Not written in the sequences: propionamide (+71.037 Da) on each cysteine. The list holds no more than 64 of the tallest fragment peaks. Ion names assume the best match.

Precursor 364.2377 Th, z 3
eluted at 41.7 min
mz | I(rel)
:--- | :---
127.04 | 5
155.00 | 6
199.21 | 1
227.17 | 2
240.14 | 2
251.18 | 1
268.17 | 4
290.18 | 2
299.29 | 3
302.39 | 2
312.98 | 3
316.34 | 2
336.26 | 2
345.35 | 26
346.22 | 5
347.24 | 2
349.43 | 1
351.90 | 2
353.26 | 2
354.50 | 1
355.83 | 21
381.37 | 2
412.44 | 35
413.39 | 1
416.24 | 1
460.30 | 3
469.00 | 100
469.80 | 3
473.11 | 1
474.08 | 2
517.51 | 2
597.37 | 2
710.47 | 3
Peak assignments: 460.30 -> y4, 597.37 -> y5 +H, 299.29 -> y5 2+, 710.47 -> y6 +L, 355.83 -> y6 2+, 412.44 -> y7 2+ +L, 469.00 -> y8 2+ +L, 345.35 -> y9 3+ +P, 155.00 -> b2 +GP, 268.17 -> b3 +L, 127.04 -> a2, 353.26 -> a4
Proposed peptides:
1. GPLLLHVITK (confidence 0.99)
Chemical formula: C52H91N13O12; Calculated monoisotopic mass: 1089.6910 Da; Error: +0.2 ppm; Matched intensity: 84%; Bond coverage: 6 of 9; Observed mass: 1089.691 Da; Residues whose order the peaks leave open: V7-K10

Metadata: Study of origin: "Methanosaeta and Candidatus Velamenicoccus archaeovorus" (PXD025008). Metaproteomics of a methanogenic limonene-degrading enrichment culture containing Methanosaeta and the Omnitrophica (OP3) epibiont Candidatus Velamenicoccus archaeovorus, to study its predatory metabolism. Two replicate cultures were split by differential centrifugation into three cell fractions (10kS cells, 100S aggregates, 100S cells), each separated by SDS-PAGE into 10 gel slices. The sample: run type: fraction series; organism: Methanosaeta and Candidatus Velamenicoccus archaeovorus (enrichment culture); material: cells; medium: methanogenic medium with limonene as carbon source; extract: 10 000 S pellet (10kS cells); fraction: gel slice 04. The peptides result from digestion with trypsin. Instrument and fragmentation method: LTQ Orbitrap Velos, CID. Fragments were measured at unit resolution, so match them within 0.5 m/z.